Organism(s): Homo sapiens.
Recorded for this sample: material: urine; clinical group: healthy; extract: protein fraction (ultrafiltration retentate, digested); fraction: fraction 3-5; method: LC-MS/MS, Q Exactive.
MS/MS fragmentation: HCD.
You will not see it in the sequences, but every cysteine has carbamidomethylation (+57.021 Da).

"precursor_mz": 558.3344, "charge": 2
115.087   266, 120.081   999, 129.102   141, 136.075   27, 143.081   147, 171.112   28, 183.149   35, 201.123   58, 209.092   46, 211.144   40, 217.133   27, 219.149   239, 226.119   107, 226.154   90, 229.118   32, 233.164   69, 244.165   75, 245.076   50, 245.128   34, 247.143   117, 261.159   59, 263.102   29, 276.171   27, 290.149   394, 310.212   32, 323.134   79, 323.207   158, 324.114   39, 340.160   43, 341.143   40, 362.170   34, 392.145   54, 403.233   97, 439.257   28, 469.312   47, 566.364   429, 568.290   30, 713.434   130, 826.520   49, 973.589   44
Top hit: [Carbamyl]-VFLFPPKPK - 99%
Mods: carbamylation on the N-terminus
Calculated mass: 1114.6539 Da
Mass error: +0.3 ppm
Matched intensity: 73%
Cleavages seen: 6 of 8
Peak identities:
115.087   266 a1, 120.081   999 immonium F, 129.102   141 y1-H2O, 136.075   27 ?, 143.081   147 b1, 171.112   28 ?, 183.149   35 ?, 201.123   58 ?, 209.092   46 ?, 211.144   40 ?, 217.133   27 internal FP-CO, 219.149   239 ?, 226.119   107 ?, 226.154   90 y2-H2O, 229.118   32 ?, 233.164   69 internal FL-CO, 244.165   75 y2, 245.076   50 ?, 245.128   34 internal FP, 247.143   117 ?, 261.159   59 internal FL, 263.102   29 ?, 276.171   27 ?, 290.149   394 b2, 310.212   32 ?, 323.134   79 ?, 323.207   158 internal PPK, 324.114   39 ?, 340.160   43 ?, 341.143   40 ?, 362.170   34 ?, 392.145   54 ?, 403.233   97 b3, 439.257   28 ?, 469.312   47 y4, 566.364   429 y5, 568.290   30 ?, 713.434   130 y6, 826.520   49 y7, 973.589   44 y8